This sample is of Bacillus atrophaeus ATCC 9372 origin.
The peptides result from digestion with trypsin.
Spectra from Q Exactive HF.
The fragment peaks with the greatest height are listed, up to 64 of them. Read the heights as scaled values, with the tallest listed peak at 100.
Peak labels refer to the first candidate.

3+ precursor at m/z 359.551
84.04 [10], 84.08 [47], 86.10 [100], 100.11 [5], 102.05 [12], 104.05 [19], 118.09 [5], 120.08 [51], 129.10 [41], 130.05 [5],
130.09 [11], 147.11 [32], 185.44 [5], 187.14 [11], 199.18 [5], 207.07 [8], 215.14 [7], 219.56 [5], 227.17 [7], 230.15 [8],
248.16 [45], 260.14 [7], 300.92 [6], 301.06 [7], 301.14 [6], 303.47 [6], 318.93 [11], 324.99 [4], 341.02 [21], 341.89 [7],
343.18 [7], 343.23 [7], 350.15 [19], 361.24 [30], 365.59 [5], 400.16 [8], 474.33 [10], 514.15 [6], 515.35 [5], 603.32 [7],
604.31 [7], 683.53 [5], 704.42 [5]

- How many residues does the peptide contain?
  Peptide length = 9 residues.

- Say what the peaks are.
  147.11: y1 +K; 248.16: y2 +T; 361.24: y3 +L; 474.33: y4 +L; 704.42: y6 +TE; 260.14: b2 +MK; 603.32: b5 +ITE; 129.10: y1-H2O; 130.09: y1-NH3; 230.15: y2-H2O; 343.23: y3-H2O; 187.14: internal IT-CO; 199.18: internal LL-CO; 215.14: internal IT; 227.17: internal LL; 84.04: imm(E-H2O); 84.08: imm(K-NH3); 86.10: imm(L/I); 102.05: imm(E); 104.05: imm(M)

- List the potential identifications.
  MKITELLTK
Chance of being right: 99%

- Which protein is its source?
  PTS fructose transporter subunit IIA (BATR1942_04965, A0ABM5LVH5), residues 1 to 9.

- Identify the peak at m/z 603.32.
  m/z 603.32, ion b5, the first 5 residues (MKITE), charge 1+.

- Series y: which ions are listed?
  y1, y2, y3, y4 and y6.

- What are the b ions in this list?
  b2 and b5.